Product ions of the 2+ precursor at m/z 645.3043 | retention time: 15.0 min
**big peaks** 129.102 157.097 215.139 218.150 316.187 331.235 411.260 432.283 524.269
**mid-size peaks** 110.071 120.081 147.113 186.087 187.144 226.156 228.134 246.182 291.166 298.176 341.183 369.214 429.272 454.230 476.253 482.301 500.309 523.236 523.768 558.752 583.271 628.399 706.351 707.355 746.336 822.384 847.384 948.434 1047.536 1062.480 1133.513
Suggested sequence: GVANTTYEYSGK - confident
Chemical formula: C56H84N14O21
Calculated monoisotopic mass: 1288.5935 Da
Matched intensity: 34%
Bond coverage: 9 of 11
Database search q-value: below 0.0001
Source protein: Secretion system C-terminal sorting domain-containing protein (Celly_1734, F0RBD6)
Position in protein: 253-264
Residues the ladder does not order: G1-V2, S10-G11
Ions assigned: a2 at 129.102, y1 at 147.113, b2 at 157.097, b3 at 228.134, y3 at 291.166, y4 at 454.230, y10-NH3^2 at 558.752, y5 at 583.271, y6 at 746.336, y7 at 847.384, y8 at 948.434, y9 at 1062.480, y10 at 1133.513

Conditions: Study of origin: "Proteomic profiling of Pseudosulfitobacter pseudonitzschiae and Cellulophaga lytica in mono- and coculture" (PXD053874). The study's record names Cellulophaga lytica and Pseudosulfitobacter pseudonitzschiae. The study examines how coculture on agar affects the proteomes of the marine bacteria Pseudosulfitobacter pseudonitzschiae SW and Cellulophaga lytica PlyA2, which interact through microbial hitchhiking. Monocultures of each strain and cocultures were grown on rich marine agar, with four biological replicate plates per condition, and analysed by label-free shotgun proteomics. Sample conditions: material: cells from agar colonies; medium: RMAR agar (1.2% agar). Peptides were produced with trypsin as the protease. MS/MS on Orbitrap Exploris 480, fragmentation by HCD.